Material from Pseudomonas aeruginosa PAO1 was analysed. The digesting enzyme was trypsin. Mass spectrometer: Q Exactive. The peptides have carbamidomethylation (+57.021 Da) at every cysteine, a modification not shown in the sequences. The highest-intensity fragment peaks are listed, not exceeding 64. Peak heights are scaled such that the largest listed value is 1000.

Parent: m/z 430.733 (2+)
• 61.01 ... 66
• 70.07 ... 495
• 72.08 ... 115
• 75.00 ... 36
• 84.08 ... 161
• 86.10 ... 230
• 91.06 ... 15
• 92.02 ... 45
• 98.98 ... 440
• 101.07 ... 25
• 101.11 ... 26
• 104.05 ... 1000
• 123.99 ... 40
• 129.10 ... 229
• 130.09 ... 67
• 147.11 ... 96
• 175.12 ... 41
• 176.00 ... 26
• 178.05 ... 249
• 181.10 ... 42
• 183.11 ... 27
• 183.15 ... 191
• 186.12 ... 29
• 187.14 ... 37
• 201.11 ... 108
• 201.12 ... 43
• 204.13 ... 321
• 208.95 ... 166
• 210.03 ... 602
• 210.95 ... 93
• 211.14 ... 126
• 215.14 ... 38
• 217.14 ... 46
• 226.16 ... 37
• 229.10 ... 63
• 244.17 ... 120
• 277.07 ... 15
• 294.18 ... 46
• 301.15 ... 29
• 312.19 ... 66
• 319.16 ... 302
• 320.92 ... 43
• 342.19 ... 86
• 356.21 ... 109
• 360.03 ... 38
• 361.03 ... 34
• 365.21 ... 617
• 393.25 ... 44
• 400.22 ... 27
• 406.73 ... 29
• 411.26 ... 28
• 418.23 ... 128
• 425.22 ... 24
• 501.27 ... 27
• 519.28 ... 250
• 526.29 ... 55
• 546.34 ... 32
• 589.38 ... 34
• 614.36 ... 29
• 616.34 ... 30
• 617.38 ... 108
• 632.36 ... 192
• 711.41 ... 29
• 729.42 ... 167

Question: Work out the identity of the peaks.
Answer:
- Imm-M, 104.05
- y7^2+, 365.21
- Imm-P, 70.07
- y2, 204.13
- y3, 319.16
- y5, 519.28
- Imm-L/I, 86.10
- y1-H2O, 129.10
- y6, 632.36
- internal-PL-CO, 183.15
- y7, 729.42
- Imm-K-NH3, 84.08
- y4, 418.23
- internal-PL, 211.14
- Imm-V, 72.08
- y7-H2O^2+, 356.21
- a2, 201.11
- y1, 147.11
- b3, 342.19
- y1-NH3, 130.09
- internal-PLT, 312.19
- b2, 229.10
- internal-PLTVN[Deamidated], 526.29
- internal-PLT-H2O, 294.18
- internal-TV, 201.12
- internal-LT, 215.14
- internal-LT-CO, 187.14
- y3-H2O, 301.15
- y2-H2O, 186.12
- y6-H2O, 614.36
- y7-H2O, 711.41
- internal-PLTV, 411.26
- y5-H2O, 501.27
- y4-H2O, 400.22
- internal-TV-H2O, 183.11
- Imm-K, 101.11
- b4-H2O, 425.22

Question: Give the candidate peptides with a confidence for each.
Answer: {"MPLTVN[Deamidated]GK": "99%"}